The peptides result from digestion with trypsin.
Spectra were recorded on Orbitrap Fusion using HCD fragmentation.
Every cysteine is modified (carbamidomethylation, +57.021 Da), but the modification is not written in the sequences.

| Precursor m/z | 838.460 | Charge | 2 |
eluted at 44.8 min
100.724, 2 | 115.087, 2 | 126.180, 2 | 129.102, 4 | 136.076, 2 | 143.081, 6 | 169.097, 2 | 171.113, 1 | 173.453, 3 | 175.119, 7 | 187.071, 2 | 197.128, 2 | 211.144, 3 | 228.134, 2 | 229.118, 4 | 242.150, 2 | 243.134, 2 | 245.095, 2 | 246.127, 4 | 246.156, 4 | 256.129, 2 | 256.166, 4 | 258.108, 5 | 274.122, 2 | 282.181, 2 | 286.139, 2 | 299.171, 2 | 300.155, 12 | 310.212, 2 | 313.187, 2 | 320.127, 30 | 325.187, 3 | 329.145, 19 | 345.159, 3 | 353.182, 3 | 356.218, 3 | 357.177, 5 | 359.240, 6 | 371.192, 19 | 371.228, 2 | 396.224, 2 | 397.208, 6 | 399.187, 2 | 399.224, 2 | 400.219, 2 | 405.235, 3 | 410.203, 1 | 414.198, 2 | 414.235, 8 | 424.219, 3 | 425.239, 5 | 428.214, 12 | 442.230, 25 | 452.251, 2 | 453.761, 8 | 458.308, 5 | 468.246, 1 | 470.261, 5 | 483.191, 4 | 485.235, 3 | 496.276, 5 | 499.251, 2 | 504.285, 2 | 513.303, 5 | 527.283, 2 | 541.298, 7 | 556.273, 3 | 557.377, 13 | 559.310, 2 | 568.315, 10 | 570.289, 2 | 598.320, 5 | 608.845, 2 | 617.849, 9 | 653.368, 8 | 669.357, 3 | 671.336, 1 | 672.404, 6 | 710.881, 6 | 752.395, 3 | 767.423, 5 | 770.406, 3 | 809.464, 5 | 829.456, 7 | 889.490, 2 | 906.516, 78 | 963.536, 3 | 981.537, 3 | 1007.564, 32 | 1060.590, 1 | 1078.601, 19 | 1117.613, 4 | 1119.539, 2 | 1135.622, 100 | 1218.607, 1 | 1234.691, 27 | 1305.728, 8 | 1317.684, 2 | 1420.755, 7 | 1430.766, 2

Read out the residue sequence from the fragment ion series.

The precursor is at m/z 838.460, its charge is 2+, and its neutral mass is 1674.905 Da.

From a start of water plus a proton (19.018), the y ions read from the C-terminal end:
y1 175.119: +156.101 = R
y2 246.156: +71.037 = A
y3 359.240: +113.084 = L/I
y4 458.308: +99.068 = V
y5 557.377: +99.069 = V
y6 672.404: +115.027 = D
y7 809.464: +137.060 = H
y8 906.516: +97.052 = P
y9 1007.564: +101.048 = T
y10 1078.601: +71.037 = A
y11 1135.622: +57.021 = G
y12 1234.691: +99.069 = V
y13 1305.728: +71.037 = A
y14 1420.755: +115.027 = D
Remainder from the last y ion to MH+: 255.16 = maybe R + V; order not shown

b-ion series, N-terminus onward, starting at 1.007 (a proton):
b2 143.081: +142.074 = maybe A + A
b3 256.166: +113.085 = L/I
b4 371.192: +115.026 = D
b5 442.230: +71.038 = A
b6 541.298: +99.068 = V
b7 598.320: +57.022 = G
b8 669.357: +71.037 = A
b9 770.406: +101.049 = T
b 1119.539: +349.133 = maybe W + Y; order not shown
b 1218.607: +99.068 = V
b 1317.684: +99.077 = V
b 1430.766: +113.082 = L/I
Between the last b ion and the whole peptide (MH+ - H2O): 227.14 = maybe A + R, or L/I + N, or Q + V; order not shown

Combined: <gap 142.074>LDAVGATPHDVVLAR. These steps give only the mass of each gap. Each L may be isoleucine.

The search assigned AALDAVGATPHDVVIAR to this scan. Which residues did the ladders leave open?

142.074 = AA (calculated 142.074)
The peptide's calculated mass is 1674.905 Da.

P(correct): 99%
Peak annotations:
m/z 115.087: a2
m/z 143.081: b2
m/z 171.113: internal AV
m/z 175.119: y1
m/z 187.071: internal DA
m/z 228.134: internal AVG
m/z 229.118: internal LD
m/z 246.156: y2
m/z 256.166: b3
m/z 286.139: internal DAV
m/z 299.171: internal AVGA
m/z 300.155: internal ALD
m/z 353.182: b4-H2O
m/z 359.240: y3
m/z 371.192: b4
m/z 399.224: internal LDAV
m/z 414.235: a5
m/z 424.219: b5-H2O
m/z 442.230: b5
m/z 453.761: y8++
m/z 458.308: y4
m/z 504.285: y9++
m/z 513.303: a6
m/z 541.298: b6
m/z 557.377: y5
m/z 559.310: y11-H2O++
m/z 568.315: y11++
m/z 598.320: b7
m/z 608.845: y12-H2O++
m/z 617.849: y12++
m/z 653.368: y13++
m/z 669.357: b8
m/z 672.404: y6
m/z 710.881: y14++
m/z 752.395: b9-H2O
m/z 767.423: y15++
m/z 770.406: b9
m/z 809.464: y7
m/z 829.456: parent-H2O++
m/z 889.490: y8-NH3
m/z 906.516: y8
m/z 1007.564: y9
m/z 1060.590: y10-H2O
m/z 1078.601: y10
m/z 1117.613: y11-H2O
m/z 1119.539: b12
m/z 1135.622: y11
m/z 1218.607: b13
m/z 1234.691: y12
m/z 1305.728: y13
m/z 1317.684: b14
m/z 1420.755: y14
m/z 1430.766: b15